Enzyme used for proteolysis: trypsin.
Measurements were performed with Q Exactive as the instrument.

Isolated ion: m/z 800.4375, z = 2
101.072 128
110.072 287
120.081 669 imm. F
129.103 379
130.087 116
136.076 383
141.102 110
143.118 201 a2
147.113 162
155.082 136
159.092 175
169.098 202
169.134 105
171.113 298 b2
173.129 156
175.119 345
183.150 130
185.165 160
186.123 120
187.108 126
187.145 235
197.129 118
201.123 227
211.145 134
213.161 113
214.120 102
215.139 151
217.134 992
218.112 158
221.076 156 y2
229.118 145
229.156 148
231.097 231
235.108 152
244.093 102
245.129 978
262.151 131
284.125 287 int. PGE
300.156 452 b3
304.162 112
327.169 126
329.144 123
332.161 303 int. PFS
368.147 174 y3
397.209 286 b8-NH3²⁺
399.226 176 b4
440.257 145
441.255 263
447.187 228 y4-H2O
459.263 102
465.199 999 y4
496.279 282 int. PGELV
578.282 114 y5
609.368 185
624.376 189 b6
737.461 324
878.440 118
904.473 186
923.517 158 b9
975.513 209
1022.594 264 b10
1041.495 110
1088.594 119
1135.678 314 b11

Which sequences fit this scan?
GLEVKPGELVIPFSD [99%]

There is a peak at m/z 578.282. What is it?
You are looking at y5 at m/z 578.282, which corresponds to the last 5 residues (IPFSD), charge 1+.

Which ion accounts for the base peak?
m/z 465.199 corresponds to y4, i.e. the last 4 residues (PFSD), charge 1+.

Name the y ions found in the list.
y2, y3, y4 and y5.

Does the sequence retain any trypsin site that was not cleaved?
Missed sites: 0.